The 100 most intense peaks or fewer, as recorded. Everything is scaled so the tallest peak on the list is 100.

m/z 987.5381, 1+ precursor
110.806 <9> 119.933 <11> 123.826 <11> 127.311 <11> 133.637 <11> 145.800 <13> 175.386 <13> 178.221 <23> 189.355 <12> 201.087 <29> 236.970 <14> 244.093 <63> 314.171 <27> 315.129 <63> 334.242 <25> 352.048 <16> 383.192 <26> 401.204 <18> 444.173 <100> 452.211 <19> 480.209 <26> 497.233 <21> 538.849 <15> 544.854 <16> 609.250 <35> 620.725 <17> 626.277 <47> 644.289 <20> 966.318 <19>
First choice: NEAELSLVL (high, 98%)
Mods: none; Formula: C43H74N10O16; Monoisotopic mass: 986.5284 Da; Mass error: +2.4 ppm; Cleavages seen: 4 of 8; Stretches of unproven order: N1-E2, L5-S6, L7-L9
Assigned peaks:
mz,ion
244.093,b2
315.129,b3
444.173,b4
644.289,b6
626.277,b6-H2O
201.087,int EA
314.171,int AEL
401.204,int AELS

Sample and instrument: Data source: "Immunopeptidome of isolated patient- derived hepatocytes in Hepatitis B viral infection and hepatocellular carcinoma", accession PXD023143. Source species: Homo sapiens. Experimental condition: extract: HLA-I bound peptides (immunoprecipitation). There was no protease digestion in this experiment. These are HCD spectra acquired on Orbitrap Fusion Lumos.